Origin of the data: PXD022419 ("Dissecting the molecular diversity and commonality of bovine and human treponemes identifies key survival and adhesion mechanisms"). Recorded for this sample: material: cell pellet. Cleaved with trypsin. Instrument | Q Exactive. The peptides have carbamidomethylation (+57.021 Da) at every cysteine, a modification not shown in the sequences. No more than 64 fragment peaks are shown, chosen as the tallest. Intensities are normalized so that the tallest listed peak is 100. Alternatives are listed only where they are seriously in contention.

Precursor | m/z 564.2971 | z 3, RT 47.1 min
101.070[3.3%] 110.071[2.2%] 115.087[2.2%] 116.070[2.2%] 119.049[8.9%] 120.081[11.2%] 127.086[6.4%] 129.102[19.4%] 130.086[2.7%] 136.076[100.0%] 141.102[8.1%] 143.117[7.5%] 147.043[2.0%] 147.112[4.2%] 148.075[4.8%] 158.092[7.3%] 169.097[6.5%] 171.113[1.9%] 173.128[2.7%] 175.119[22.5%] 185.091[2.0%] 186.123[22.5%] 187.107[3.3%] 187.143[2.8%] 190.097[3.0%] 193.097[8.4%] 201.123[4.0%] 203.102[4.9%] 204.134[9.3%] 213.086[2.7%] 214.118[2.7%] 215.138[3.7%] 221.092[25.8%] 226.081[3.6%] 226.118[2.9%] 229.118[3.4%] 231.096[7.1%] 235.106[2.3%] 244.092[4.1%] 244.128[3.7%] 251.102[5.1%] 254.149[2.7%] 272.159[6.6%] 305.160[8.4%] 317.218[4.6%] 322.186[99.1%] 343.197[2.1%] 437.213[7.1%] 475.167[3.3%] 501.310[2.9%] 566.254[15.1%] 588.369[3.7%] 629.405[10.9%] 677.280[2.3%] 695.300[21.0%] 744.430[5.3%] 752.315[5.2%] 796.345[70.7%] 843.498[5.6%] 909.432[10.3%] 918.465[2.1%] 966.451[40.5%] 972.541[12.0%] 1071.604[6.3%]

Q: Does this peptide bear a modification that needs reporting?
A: None.

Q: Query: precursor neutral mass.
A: 1689.869 Da [(m/z − 1.00728) × 3].

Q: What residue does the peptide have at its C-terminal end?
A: It is arginine (R).

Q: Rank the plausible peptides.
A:
- NVQDYVEVDKNVIR: 0.99

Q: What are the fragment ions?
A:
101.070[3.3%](Q immonium) 110.071[2.2%](?) 115.087[2.2%](?) 116.070[2.2%](?) 119.049[8.9%](?) 120.081[11.2%](?) 127.086[6.4%](?) 129.102[19.4%](?) 130.086[2.7%](?) 136.076[100.0%](Y immonium) 141.102[8.1%](?) 143.117[7.5%](?) 147.043[2.0%](?) 147.112[4.2%](?) 148.075[4.8%](?) 158.092[7.3%](y(1)-NH3) 169.097[6.5%](?) 171.113[1.9%](?) 173.128[2.7%](?) 175.119[22.5%](y(1)) 185.091[2.0%](?) 186.123[22.5%](a(2)) 187.107[3.3%](?) 187.143[2.8%](?) 190.097[3.0%](?) 193.097[8.4%](?) 201.123[4.0%](?) 203.102[4.9%](?) 204.134[9.3%](?) 213.086[2.7%](?) 214.118[2.7%](b(2)) 215.138[3.7%](?) 221.092[25.8%](?) 226.081[3.6%](?) 226.118[2.9%](?) 229.118[3.4%](?) 231.096[7.1%](?) 235.106[2.3%](?) 244.092[4.1%](?) 244.128[3.7%](?) 251.102[5.1%](?) 254.149[2.7%](?) 272.159[6.6%](?) 305.160[8.4%](?) 317.218[4.6%](?) 322.186[99.1%](?) 343.197[2.1%](VDK internal) 437.213[7.1%](?) 475.167[3.3%](?) 501.310[2.9%](y(4)) 566.254[15.1%](?) 588.369[3.7%](?) 629.405[10.9%](y(5)) 677.280[2.3%](?) 695.300[21.0%](?) 744.430[5.3%](y(6)) 752.315[5.2%](?) 796.345[70.7%](?) 843.498[5.6%](y(7)) 909.432[10.3%](?) 918.465[2.1%](?) 966.451[40.5%](?) 972.541[12.0%](y(8)) 1071.604[6.3%](y(9))
Probably co-isolated: YGITEEDFR [z=2] - 221.092: b(2); 322.186: y(2); 437.213: y(3); 566.254: y(4); 796.345: y(6); 966.451: y(8)